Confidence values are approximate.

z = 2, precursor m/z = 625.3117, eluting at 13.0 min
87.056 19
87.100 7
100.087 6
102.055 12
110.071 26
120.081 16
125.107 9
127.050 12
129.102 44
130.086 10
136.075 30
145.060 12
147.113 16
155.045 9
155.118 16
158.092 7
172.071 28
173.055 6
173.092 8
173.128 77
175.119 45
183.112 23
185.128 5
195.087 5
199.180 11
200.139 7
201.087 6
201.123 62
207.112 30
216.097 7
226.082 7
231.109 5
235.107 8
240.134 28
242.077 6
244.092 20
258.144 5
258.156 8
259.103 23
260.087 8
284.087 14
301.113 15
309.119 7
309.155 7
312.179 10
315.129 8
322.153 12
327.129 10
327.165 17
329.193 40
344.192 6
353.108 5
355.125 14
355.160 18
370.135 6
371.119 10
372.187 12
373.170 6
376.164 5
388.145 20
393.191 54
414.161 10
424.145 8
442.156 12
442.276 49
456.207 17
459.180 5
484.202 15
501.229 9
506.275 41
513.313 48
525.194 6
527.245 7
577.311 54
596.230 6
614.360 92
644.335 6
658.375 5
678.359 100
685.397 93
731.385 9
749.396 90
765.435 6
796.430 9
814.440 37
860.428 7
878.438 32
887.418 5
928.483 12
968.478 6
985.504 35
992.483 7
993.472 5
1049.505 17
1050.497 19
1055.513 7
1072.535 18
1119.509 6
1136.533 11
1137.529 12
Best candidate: LSGNEATAIAM[+15.9949]R (very strong)
Formula: C50H88N16O19S
Error: -3.5 ppm
Explained intensity: 68%
Backbone bonds with an ion: 11 of 11
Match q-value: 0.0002
Protein match: Pyruvate flavodoxin/ferredoxin oxidoreductase domain protein (Cthe_2392, A3DI15)
Species: Acetivibrio thermocellus
Observed mass: 1248.609 Da
Residues the ladder does not order: none
Interpreted peaks: N immonium 87.056 | E immonium 102.055 | y(1)-NH3 158.092 | a(2) 173.128 | y(1) 175.119 | b(2)-H2O 183.112 | b(2) 201.123 | b(3)-H2O 240.134 | b(3) 258.144 | y(2)-CH4SO 258.156 | int. SGN 259.103 | int. GNE 301.113 | int. NEA 315.129 | y(2) 322.153 | y(3)-CH4SO 329.193 | a(4) 344.192 | b(4)-NH3 355.160 | b(4) 372.187 | int. EATA 373.170 | y(3)-NH3 376.164 | int. SGNE 388.145 | y(3) 393.191 | y(4)-CH4SO 442.276 | b(5)-NH3 484.202 | b(5) 501.229 | y(4) 506.275 | y(5)-CH4SO 513.313 | y(5) 577.311 | y(6)-CH4SO 614.360 | y(6) 678.359 | y(7)-CH4SO 685.397 | y(7)-H2O 731.385 | y(7) 749.396 | y(8)-CH4SO 814.440 | y(8)-H2O 860.428 | y(8) 878.438 | y(9)-CH4SO 928.483 | y(10)-CH4SO 985.504 | y(9) 992.483 | y(10) 1049.505 | y(11)-CH4SO 1072.535 | y(11)-NH3 1119.509 | y(11) 1136.533 | y(11) M+1 1137.529

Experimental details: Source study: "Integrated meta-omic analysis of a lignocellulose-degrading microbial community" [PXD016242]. Sample details: organism: SEM1b microbial consortium (Ruminiclostridium thermocellum, Coprothermobacter proteolyticus, Methanothermobacter thermautotrophicus and others); material: cells from culture; medium: spruce cellulose medium; time: 18 h. The peptides come from proteins digested with trypsin. Fragmentation by HCD; spectra measured on Q Exactive.